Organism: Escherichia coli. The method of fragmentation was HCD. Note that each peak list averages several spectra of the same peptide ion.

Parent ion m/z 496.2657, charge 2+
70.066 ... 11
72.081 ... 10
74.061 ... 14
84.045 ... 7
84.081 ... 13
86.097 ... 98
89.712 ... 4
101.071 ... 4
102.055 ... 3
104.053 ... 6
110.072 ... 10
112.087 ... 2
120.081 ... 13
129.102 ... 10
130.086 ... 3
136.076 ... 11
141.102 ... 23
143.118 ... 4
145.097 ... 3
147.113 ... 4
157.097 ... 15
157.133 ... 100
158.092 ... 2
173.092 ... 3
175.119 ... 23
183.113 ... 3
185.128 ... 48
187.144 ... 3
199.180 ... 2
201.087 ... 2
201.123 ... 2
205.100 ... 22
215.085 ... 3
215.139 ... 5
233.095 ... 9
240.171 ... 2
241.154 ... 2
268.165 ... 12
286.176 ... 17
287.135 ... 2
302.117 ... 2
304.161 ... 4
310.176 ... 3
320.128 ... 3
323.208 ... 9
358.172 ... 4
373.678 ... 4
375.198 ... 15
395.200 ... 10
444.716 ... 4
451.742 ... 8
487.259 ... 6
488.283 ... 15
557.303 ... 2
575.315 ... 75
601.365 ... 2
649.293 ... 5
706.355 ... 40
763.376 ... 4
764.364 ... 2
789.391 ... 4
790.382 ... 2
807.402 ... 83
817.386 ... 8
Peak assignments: imm(T) = 74.06; imm(E-H2O) = 84.05; imm(L/I) = 86.10; imm(E) = 102.06; imm(M) = 104.05; imm(R-NH3) = 112.09; a2 = 157.13; y1-NH3 = 158.09; internal AE-CO = 173.09; y1 = 175.12; internal SL-H2O = 183.11; b2 = 185.13; internal LT-CO = 187.14; internal AE = 201.09; internal SL = 201.12; internal TM-CO = 205.10; internal TM-H2O = 215.09; internal LT = 215.14; internal TM = 233.10; b3-H2O = 268.17; b3 = 286.18; y2-NH3 = 287.14; internal TMS-H2O = 302.12; y2 = 304.16; internal TMS = 320.13; y3-NH3 = 358.17; y3 = 375.20; y7-H2O^2 = 395.20; y8-H2O^2 = 451.74; p-H2O^2 = 487.26; y4 = 488.28; y5-H2O = 557.30; y5 = 575.32; y6 = 706.36; y7-H2O = 789.39; y7-NH3 = 790.38; y7 = 807.40
Top hit: ALTMSLAER
Assignment confidence: near certain, 99%
Alternatives: none found
Formula: C41H74N12O14S
Matched intensity: 78%
Species: Escherichia coli
Order not shown by the fragments: A1-L2